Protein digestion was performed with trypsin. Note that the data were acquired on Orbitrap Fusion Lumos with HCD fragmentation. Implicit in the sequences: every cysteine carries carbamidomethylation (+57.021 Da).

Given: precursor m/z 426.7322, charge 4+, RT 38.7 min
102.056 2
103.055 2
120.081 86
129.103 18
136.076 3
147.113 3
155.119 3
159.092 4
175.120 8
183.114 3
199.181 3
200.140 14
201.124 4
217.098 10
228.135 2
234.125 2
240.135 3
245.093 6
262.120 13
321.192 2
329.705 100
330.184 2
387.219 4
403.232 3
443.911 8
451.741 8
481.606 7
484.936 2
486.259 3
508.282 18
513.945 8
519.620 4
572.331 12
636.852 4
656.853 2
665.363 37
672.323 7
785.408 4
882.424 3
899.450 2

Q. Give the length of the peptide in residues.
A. Residue count: 14.

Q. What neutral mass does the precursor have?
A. Taking the proton mass 1.00728 off the m/z and then multiplying by 4 gives 1702.900 Da.

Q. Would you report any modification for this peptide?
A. No, nothing to report.

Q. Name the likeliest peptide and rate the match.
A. FNIGEKLEDVRVER (very strong)

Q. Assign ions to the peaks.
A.
- 329.71: y5^2+
- 120.08: imm. F
- 665.36: y11^2+
- 508.28: y8^2+
- 200.14: int NI-CO
- 262.12: b2
- 572.33: y9^2+
- 443.91: y11^3+
- 451.74: y7^2+
- 175.12: y1
- 481.61: y12^3+
- 245.09: b2-NH3
- 636.85: y10^2+
- 519.62: y13^3+
- 387.22: y6^2+
- 403.23: y3
- 486.26: int KLED
- 656.85: y11-NH3^2+
- 228.14: int NI
- 321.19: y5-NH3^2+
- 234.13: a2
- 102.06: imm. E

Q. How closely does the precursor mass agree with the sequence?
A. The error is -0.3 ppm relative to the theoretical m/z of 426.7323.

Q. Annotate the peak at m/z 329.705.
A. m/z 329.705 is assigned as y5^2+, that is, the last 5 residues (VRVER), charge 2+.

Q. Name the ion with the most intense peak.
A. The signal at m/z 329.705 is annotated y5^2+: the last 5 residues (VRVER), charge 2+.

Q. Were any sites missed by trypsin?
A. Yes; the enzyme missed 2, after K6 and R11.